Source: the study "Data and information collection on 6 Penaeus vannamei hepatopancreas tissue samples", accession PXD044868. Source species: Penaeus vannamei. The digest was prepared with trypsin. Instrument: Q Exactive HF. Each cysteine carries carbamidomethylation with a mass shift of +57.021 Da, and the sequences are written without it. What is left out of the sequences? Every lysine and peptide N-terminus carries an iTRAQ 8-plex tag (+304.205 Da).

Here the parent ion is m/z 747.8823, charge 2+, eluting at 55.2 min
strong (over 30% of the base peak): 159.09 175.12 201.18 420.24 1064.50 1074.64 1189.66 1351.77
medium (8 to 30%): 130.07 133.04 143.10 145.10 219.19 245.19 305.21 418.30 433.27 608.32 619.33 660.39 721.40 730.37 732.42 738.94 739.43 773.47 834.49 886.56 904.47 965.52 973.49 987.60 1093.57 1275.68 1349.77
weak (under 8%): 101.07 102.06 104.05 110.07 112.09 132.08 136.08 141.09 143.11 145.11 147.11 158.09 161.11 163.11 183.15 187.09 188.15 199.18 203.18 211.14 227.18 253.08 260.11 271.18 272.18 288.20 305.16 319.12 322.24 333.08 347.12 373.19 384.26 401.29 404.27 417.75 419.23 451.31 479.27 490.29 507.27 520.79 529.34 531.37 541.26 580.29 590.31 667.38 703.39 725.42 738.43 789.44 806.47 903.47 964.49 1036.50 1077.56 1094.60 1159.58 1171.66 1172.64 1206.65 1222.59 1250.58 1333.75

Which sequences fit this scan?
{"QGELGDCWLL": "99%"}

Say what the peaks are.
101.07 -> imm(Q), 102.06 -> imm(E), 133.04 -> imm(C(cam)), 159.09 -> imm(W), 227.18 -> y2-H2O+, 245.19 -> y2+, 305.21 -> intact tag, 333.08 -> int. GDC, 433.27 -> b1+, 490.29 -> b2+, 619.33 -> b3+, 732.42 -> b4+, 789.44 -> b5+, 904.47 -> b6+, 1036.50 -> a7+, 1064.50 -> b7+, 1250.58 -> b8+